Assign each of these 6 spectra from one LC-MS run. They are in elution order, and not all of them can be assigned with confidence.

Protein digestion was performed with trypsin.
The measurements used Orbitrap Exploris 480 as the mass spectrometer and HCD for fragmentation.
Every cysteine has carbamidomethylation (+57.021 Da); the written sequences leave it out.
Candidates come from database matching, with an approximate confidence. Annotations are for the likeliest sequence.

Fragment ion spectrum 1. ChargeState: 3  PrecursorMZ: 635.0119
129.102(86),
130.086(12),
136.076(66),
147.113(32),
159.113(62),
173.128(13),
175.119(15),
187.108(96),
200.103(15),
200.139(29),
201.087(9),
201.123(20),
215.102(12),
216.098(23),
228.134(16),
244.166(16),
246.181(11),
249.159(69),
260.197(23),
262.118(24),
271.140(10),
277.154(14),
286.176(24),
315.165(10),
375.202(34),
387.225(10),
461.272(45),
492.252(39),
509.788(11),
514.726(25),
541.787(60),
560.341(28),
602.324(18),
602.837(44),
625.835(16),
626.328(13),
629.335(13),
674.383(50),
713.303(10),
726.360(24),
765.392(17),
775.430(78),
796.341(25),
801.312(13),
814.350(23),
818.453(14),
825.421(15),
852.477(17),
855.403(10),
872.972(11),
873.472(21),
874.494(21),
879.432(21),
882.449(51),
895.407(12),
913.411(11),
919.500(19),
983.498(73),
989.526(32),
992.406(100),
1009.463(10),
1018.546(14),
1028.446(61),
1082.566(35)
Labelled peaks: 175.119 y1 +R, 602.324 y6, 765.392 y7 +Y, 879.432 y8 +N, 852.477 y16++, 200.103 b2 +AQ, 271.140 b3 +A, 989.526 y9-H2O, 136.076 Imm-Y
Ranked matches:
* AQAVKDALVKNYGIAADR (0.75)
Likely interfering peptide: NLCHSTTVDVTNVSQVK (3+), giving 147.113 y1, 228.134 b2, 246.181 y2, 461.272 y4, 560.341 y5, 674.383 y6, 713.303 b6, 775.430 y7, 814.350 b7, 1028.446 b9

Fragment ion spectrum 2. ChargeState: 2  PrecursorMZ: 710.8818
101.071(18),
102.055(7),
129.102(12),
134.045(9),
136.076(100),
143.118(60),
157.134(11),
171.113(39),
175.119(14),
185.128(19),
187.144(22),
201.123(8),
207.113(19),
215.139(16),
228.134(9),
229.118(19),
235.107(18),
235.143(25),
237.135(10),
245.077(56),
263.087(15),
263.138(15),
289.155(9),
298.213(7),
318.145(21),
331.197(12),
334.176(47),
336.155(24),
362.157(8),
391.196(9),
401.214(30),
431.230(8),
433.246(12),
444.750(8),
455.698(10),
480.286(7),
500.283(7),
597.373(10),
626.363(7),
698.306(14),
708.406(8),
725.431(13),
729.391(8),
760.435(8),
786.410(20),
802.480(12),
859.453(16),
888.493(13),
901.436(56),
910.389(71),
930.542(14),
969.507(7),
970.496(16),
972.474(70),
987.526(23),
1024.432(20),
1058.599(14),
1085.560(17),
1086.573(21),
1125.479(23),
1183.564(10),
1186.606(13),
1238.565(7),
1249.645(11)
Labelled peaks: no assignments
Ranked matches: none found
A peptide near this m/z would explain some peaks: AVYVQKLQQVED (2+), giving 134.045 y1, 171.113 b2, 263.087 y2, 334.176 b3, 362.157 y3, 433.246 b4, 802.480 b7, 859.453 y7, 930.542 b8, 1058.599 b9, 1086.573 y9, 1249.645 y10

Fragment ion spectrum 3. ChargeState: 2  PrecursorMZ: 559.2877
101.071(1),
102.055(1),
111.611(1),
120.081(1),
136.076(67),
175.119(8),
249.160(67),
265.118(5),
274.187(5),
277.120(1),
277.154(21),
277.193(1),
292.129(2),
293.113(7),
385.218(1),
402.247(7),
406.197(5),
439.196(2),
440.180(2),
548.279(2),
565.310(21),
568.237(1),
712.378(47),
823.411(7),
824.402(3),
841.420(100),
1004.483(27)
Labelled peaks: 175.119 y1 +R, 274.187 y2 +V, 402.247 y3 +Q, 565.310 y4 +Y, 712.378 y5 +F, 841.420 y6 +E, 1004.483 y7 +Y, 277.154 b2 +LY, 406.197 b3 +E, 385.218 y3-NH3, 548.279 y4-NH3, 823.411 y6-H2O, 249.160 a2, 265.118 YE-CO internal, 277.120 EF internal, 292.129 YQ internal, 293.113 YE internal, 439.196 FYQ internal, 440.180 YEF internal, 568.237 EFYQ internal, 101.071 Imm-Q, 102.055 Imm-E, 120.081 Imm-F, 136.076 Imm-Y
Ranked matches:
* LYEFYQVR (0.99)
Mods: none; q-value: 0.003

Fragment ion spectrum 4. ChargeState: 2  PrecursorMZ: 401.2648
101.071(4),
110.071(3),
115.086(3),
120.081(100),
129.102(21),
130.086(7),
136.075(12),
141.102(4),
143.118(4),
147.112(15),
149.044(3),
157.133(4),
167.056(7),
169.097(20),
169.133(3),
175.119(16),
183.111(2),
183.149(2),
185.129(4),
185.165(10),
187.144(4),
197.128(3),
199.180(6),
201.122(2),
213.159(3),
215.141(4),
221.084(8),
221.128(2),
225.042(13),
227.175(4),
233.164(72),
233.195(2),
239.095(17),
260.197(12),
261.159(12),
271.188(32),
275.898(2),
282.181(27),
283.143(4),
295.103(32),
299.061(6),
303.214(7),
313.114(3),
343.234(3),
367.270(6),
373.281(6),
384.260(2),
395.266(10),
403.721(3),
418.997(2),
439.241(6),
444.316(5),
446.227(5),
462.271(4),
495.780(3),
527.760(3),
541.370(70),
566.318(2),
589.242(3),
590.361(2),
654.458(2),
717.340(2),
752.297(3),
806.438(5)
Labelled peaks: 147.112 y1 +K, 260.197 y2 +L, 373.281 y3 +I, 444.316 y4 +A, 541.370 y5 +P, 271.188 y5++, 654.458 y6 +L, 261.159 b2 +FL, 129.102 y1-H2O, 130.086 y1-NH3, 233.164 a2, 141.102 PA-CO internal, 157.133 AI-CO internal, 169.097 PA internal, 185.129 AI internal, 199.180 IL-CO internal, 227.175 IL internal, 282.181 LPA internal, 395.266 LPAI internal, 120.081 Imm-F
Ranked matches:
* FLPAILK (0.95)
Mods: none; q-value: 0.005

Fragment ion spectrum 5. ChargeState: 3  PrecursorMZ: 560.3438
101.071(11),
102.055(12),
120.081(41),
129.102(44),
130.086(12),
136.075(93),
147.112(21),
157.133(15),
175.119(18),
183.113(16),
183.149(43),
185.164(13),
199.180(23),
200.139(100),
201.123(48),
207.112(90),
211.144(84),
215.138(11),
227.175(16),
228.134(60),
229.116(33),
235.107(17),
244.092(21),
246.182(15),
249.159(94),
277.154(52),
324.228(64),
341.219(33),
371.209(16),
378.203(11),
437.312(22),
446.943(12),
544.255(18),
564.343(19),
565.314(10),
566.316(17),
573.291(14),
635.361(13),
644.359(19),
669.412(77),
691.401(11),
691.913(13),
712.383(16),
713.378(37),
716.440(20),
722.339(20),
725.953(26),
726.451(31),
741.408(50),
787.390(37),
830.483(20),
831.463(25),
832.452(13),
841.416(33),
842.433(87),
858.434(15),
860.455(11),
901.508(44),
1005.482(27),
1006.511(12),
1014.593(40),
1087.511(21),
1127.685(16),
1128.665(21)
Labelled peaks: no assignments
Ranked matches: not identified

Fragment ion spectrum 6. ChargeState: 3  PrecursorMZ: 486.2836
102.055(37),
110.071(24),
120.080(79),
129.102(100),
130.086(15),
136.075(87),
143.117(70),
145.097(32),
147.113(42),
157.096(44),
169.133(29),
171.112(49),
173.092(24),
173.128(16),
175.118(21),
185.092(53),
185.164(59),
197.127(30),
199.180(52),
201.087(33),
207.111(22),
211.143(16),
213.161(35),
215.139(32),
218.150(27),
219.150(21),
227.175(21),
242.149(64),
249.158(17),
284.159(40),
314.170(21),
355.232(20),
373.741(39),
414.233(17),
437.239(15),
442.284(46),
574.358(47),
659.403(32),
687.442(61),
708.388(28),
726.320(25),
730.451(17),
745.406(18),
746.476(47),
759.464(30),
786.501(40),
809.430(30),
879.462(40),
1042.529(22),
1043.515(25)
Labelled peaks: no assignments
Ranked matches: not identified